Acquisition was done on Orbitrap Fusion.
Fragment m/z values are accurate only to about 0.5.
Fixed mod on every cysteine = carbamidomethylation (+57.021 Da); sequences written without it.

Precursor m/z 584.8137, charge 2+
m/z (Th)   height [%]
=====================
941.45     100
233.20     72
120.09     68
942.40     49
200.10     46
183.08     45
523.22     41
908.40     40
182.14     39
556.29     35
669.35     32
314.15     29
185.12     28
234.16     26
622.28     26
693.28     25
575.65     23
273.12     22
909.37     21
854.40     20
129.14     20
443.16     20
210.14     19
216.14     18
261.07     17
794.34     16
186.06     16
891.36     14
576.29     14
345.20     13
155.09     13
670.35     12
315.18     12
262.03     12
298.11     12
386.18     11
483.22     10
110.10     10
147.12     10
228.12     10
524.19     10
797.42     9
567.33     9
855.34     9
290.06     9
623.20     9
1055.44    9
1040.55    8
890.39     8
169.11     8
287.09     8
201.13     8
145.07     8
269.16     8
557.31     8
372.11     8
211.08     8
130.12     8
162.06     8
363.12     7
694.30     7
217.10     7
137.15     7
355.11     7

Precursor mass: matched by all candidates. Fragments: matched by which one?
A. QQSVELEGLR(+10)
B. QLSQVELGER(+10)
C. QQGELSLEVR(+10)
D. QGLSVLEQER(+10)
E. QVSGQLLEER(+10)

Option: E; peptide: QVSGQLLEER(+10).

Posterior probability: 99%
Matched peaks: 185.12 -> y1 | 200.10 -> a2 | 210.14 -> b2-18 | 228.12 -> b2 | 287.09 -> a3 | 298.11 -> b3-17 | 314.15 -> y2 | 315.18 -> b3 | 355.11 -> b4-17 | 372.11 -> b4 | 443.16 -> y3 | 483.22 -> b5-17 | 556.29 -> y4 | 557.31 -> y4 iso1 | 575.65 -> precursor-18^2 | 669.35 -> y5 | 670.35 -> y5 iso1 | 797.42 -> y6 | 854.40 -> y7 | 941.45 -> y8 | 942.40 -> y8 iso1 | 1040.55 -> y9